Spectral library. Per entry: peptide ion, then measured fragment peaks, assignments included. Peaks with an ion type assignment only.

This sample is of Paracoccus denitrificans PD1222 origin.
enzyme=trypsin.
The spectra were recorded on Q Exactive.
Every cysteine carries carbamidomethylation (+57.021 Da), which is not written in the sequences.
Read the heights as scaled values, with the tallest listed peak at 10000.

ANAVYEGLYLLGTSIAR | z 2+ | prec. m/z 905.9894
136.076,1219 (imm(Y))
143.118,345 (AV-CO internal)
158.092,278 (a2)
169.061,533 (b2-NH3)
171.113,219 (AV internal)
175.119,771 (y1)
186.088,5479 (b2)
229.130,439 (a3)
235.145,330 (VY-CO internal)
239.114,307 (b3-H2O)
240.098,215 (b3-NH3)
246.156,521 (y2)
257.125,10000 (b3)
263.139,347 (VY internal)
265.119,206 (YE-CO internal)
285.156,676 (NAV internal)
293.113,641 (YE internal)
300.155,128 (EGL internal)
328.198,1458 (a4)
334.175,348 (AVY internal)
338.183,201 (b4-H2O)
339.166,565 (b4-NH3)
350.134,569 (YEG internal)
356.193,1815 (b4)
359.239,365 (y3)
446.274,819 (y4)
448.220,156 (NAVY internal)
463.219,377 (AVYE internal)
491.261,254 (a5)
502.230,254 (b5-NH3)
519.256,332 (b5)
547.320,844 (y5)
586.332,100 (y6-H2O)
587.320,274 (y6-NH3)
604.343,4348 (y6)
631.273,279 (b6-NH3)
648.298,207 (b6)
677.328,101 (a7)
700.402,127 (y7-NH3)
705.320,200 (b7)
717.426,2800 (y7)
790.412,145 (a8)
801.374,302 (b8-NH3)
818.402,339 (b8)
830.510,2727 (y8)
964.443,151 (b9-NH3)
975.562,128 (y9-H2O)
981.466,229 (b9)
993.573,4314 (y9)
1094.546,147 (b10)
1106.658,1111 (y10)
1145.663,120 (y11-H2O)
1163.679,5068 (y11)
1274.708,281 (y12-H2O)
1292.722,3723 (y12)
1437.786,251 (y13-H2O)
1455.785,6689 (y13)
1554.860,721 (y14)
1625.896,180 (y15)
Confidence: 0.99